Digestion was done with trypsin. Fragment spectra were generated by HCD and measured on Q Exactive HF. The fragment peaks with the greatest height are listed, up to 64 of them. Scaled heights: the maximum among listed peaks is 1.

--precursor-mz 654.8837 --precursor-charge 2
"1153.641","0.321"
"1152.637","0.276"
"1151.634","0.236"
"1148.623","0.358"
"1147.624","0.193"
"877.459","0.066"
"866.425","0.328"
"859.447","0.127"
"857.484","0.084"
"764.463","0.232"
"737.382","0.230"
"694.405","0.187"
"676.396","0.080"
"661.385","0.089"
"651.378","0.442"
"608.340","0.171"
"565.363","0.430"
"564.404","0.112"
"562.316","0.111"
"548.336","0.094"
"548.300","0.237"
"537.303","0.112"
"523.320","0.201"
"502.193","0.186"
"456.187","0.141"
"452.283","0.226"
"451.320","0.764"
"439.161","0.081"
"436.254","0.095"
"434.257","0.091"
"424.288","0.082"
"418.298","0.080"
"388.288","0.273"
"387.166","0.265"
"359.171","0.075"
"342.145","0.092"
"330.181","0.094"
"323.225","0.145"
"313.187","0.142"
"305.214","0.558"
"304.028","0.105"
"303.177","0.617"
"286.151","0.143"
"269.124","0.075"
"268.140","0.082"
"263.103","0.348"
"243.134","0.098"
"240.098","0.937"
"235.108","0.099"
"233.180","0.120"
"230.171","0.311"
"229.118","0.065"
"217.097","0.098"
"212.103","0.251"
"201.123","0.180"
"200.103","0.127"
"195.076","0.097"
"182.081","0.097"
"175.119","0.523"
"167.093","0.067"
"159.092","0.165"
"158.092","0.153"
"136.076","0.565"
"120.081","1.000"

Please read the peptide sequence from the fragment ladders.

The precursor ion (m/z 654.8837, charge 2+) has a neutral mass of 1307.753 Da.

Start at 19.018 (water plus a proton) and follow the y series from the C-terminus:
y1 175.119: +156.101 = R
y2 303.177: +128.058 = Q
y 857.484: +554.307 = unidentified residues
Intact peptide (MH+) less the final y ion: 451.28 = F with the terminal +304.21

b ladder, read from the N-terminal end, beginning with a proton (1.007):
b1 452.283: +451.276 = F with the terminal +304.21
b2 523.320: +71.037 = A
b3 651.378: +128.058 = Q
b4 764.463: +113.085 = L/I

Between the cleavages of b 764.463 and y 303.177, by the precursor mass: 242.13 = a gap, perhaps E + L/I

That gives (+304.21)-FAQL<242.13>QR; these steps do not settle the rest. Read L as L or I.

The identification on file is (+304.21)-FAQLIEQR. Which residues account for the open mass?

- IE: calculated 242.127, observed 242.13
Calculated mass 1307.752 Da; observed 1307.753 Da.

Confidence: 99%
Peak identities: imm. F at 120.08; y1-NH3 at 158.09; y1 at 175.12; y2-NH3 at 286.15; y2 at 303.18; intact tag at 305.21; internal AQL at 313.19; a1 at 424.29; b1 at 452.28; b2 at 523.32; b3 at 651.38; b4 at 764.46; y7 at 857.48